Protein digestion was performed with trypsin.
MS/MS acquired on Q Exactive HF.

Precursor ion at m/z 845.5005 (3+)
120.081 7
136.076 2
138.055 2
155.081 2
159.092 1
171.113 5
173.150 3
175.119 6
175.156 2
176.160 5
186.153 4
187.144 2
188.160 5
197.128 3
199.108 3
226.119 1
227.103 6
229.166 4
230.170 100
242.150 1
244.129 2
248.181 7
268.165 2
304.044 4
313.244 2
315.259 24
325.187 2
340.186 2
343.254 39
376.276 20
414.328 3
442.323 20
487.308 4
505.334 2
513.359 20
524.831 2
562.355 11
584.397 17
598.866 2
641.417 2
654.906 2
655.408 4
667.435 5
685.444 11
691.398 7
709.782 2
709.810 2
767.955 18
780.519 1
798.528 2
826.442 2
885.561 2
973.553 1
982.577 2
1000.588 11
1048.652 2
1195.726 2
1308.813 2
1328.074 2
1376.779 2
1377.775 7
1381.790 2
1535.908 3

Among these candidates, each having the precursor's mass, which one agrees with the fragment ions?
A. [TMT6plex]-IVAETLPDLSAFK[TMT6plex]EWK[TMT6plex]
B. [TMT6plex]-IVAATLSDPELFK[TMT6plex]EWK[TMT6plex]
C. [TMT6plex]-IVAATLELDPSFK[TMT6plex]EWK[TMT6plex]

Candidate B. Totals of matched b and y ions: 9 for A, 17 for B and 12 for C.

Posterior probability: 99%
Annotation: cleaved tag 230.170 | b1 343.254 | a1 315.259 | b3 513.359 | y1 376.276 | b2 442.323 | y8++ 767.955 | b4 584.397 | y2 562.355 | b5 685.444 | b8 1000.588 | y3 691.398 | imm. F 120.081 | int. PE 227.103 | b5-H2O 667.435 | int. VA 171.113 | int. K[TMT6plex]E 487.308 | int. PE-CO 199.108 | a2 414.328 | b6 798.528 | y6++ 654.906 | y5 1195.726 | int. AAT 244.129 | b7 885.561 | y4++ 524.831 | int. PEL 340.186 | y4 1048.652 | int. FK[TMT6plex] 505.334 | y6 1308.813 | b8-H2O 982.577 | int. PELFK[TMT6plex]E 973.553 | int. AAT-H2O 226.119 | b6-H2O 780.519 | int. VAA 242.150 | imm. W 159.092